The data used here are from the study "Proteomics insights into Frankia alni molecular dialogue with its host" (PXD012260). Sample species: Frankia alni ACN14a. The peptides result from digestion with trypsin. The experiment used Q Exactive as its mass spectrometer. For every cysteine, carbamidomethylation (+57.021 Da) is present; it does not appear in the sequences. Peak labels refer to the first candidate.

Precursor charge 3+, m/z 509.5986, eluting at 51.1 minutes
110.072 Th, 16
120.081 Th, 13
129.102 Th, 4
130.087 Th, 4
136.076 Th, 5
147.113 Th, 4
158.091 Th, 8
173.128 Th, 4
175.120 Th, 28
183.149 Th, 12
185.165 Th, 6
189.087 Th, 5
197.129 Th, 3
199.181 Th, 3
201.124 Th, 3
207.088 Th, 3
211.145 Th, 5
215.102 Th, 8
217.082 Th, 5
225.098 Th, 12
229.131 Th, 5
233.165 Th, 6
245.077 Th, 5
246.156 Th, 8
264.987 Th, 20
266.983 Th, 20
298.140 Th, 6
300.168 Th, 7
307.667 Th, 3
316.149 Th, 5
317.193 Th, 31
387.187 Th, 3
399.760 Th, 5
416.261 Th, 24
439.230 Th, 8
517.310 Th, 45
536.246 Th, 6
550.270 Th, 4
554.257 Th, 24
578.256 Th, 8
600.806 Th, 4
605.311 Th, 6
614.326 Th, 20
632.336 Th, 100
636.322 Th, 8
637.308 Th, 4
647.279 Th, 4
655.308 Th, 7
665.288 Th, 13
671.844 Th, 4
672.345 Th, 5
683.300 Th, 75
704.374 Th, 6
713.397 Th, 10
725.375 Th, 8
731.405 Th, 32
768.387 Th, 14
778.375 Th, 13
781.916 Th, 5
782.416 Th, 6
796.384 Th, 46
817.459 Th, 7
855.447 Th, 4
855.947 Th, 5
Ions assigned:
y1 +R	175.120
y2 +A	246.156
y3 +A	317.193
y4 +V	416.261
y5 +T	517.310
y6 +D	632.336
y7 +V	731.405
b2 +HS	225.098
b4 +TL	439.230
b5 +D	554.257
b6 +E	683.300
b7 +L	796.384
y1-NH3	158.091
y2-NH3	229.131
y3-NH3	300.168
y6-H2O	614.326
y6-H2O++	307.667
y7-H2O	713.397
b2-H2O	207.088
b5-H2O	536.246
b6-H2O	665.288
b7-H2O	778.375
a6	655.308
a7	768.387
TV-CO internal	173.128
ST internal	189.087
TV internal	201.124
VD internal	215.102
DT internal	217.082
DE internal	245.077
VDT-H2O internal	298.140
VDT internal	316.149
DTVA internal	387.187
imm(H)	110.072
First choice: HSTLDELVDTVAAR (99%)
Formula: C64H107N19O24; Theoretical neutral mass: 1525.7736 Da; Cleavages seen: 11 of 13; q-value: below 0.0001; Measured neutral mass: 1525.774 Da